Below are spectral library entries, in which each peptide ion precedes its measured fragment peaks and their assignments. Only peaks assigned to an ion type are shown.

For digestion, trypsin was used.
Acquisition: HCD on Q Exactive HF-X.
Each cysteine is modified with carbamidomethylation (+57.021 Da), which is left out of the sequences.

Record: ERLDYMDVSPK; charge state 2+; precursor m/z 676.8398
1. 101.1091  2 [imm(K)]
2. 129.1044  14 [y1-H2O]
3. 130.0882  5 [y1-NH3]
4. 136.0781  2 [imm(Y)]
5. 147.1151  19 [y1]
6. 185.0952  2 [internal SP]
7. 187.1100  2 [internal VS]
8. 226.1582  17 [y2-H2O]
9. 244.1691  100 [y2]
10. 269.1280  3 [b2-NH3]
11. 286.1545  3 [b2]
12. 313.1928  1 [y3-H2O]
13. 331.2023  26 [y3]
14. 412.2626  7 [y4-H2O]
15. 430.2726  30 [y4]
16. 462.2077  2 [b7²⁺]
17. 514.2687  15 [b4]
18. 545.3021  3 [y5]
19. 612.3171  10 [y10²⁺]
20. 667.8320  17 [parent-H2O²⁺]
21. 808.3813  4 [b6]
22. 839.4139  6 [y7]
23. 905.4023  4 [b7-H2O]
24. 906.3865  2 [b7-NH3]
25. 923.4055  61 [b7]
26. 954.4371  1 [y8]
27. 1022.4767  13 [b8]
28. 1067.5159  3 [y9]
29. 1081.5125  10 [a9]
30. 1091.4991  14 [b9-H2O]
31. 1109.5079  40 [b9]
Reliability: very high

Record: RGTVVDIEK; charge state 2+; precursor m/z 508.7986
1. 102.0569  13 [imm(E)]
2. 129.1044  35 [y1-H2O]
3. 130.0885  30 [y1-NH3]
4. 147.1151  47 [y1]
5. 201.1263  2 [internal TV]
6. 215.1061  3 [internal VD]
7. 215.1423  2 [internal IE-CO]
8. 229.1208  1 [internal DI]
9. 243.1380  3 [internal IE]
10. 257.1623  1 [b5²⁺]
11. 258.1487  26 [y2-H2O]
12. 276.1599  18 [y2]
13. 314.6789  3 [b6²⁺]
14. 389.2447  18 [y3]
15. 414.2522  7 [b4]
16. 485.3241  3 [a5]
17. 499.7942  5 [parent-H2O²⁺]
18. 500.2880  8 [parent-NH3²⁺]
19. 504.2728  3 [y4]
20. 513.3196  8 [b5]
21. 603.3452  1 [y5]
22. 611.3234  7 [b6-NH3]
23. 628.3506  100 [b6]
24. 713.4420  2 [a7]
25. 724.4128  2 [b7-NH3]
26. 741.4366  27 [b7]
27. 842.4833  13 [a8]
28. 853.4562  2 [b8-NH3]
29. 860.4788  2 [y8]
30. 870.4803  40 [b8]
Reliability: very high

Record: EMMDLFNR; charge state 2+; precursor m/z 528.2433
1. 102.0569  10 [a1]
2. 104.0547  68 [imm(M)]
3. 112.0887  10 [imm(R-NH3)]
4. 120.0827  42 [imm(F)]
5. 158.0948  8 [y1-NH3]
6. 175.1216  44 [y1]
7. 219.0834  7 [internal MD-CO]
8. 233.0989  66 [a2]
9. 243.0834  10 [b2-H2O]
10. 247.0783  37 [internal MD]
11. 261.0935  24 [b2]
12. 272.1384  10 [y2-NH3]
13. 289.1660  33 [y2]
14. 374.1257  23 [b3-H2O]
15. 419.2099  9 [y3-NH3]
16. 436.2364  84 [y3]
17. 489.1529  20 [b4-H2O]
18. 549.3221  82 [y4]
19. 664.3510  100 [y5]
20. 795.3925  84 [y6]
Reliability: very high

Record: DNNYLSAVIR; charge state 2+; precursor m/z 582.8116
1. 136.0777  21 [imm(Y)]
2. 175.1214  69 [y1]
3. 230.0803  53 [b2]
4. 288.2073  15 [y2]
5. 327.0970  17 [b3-NH3]
6. 344.1252  31 [b3]
7. 458.3165  19 [y4]
8. 545.3486  98 [y5]
9. 658.4338  100 [y6]
10. 821.4999  39 [y7]
11. 935.5453  23 [y8]
Reliability: very high

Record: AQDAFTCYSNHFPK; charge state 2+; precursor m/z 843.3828
1. 120.0827  28 [imm(F)]
2. 129.1043  53 [y1-H2O]
3. 147.1150  22 [y1]
4. 183.0792  39 [b2-NH3]
5. 200.1059  69 [b2]
6. 226.1577  13 [y2-H2O]
7. 244.0970  14 [internal QD]
8. 244.1691  81 [y2]
9. 298.1078  20 [b3-NH3]
10. 315.1346  100 [b3]
11. 334.1436  15 [internal DAF]
12. 358.1772  14 [a4]
13. 369.1464  17 [b4-NH3]
14. 386.1725  38 [b4]
15. 391.2394  29 [y3]
16. 528.2990  12 [y4]
17. 686.3199  17 [y11²⁺]
18. 729.3795  28 [y6]
19. 799.3562  14 [y13-NH3²⁺]
20. 892.4498  23 [y7]
21. 1052.4738  38 [y8]
22. 1153.5240  72 [y9]
23. 1300.5991  45 [y10]
24. 1371.6232  15 [y11]
25. 1486.6617  35 [y12]
Reliability: very high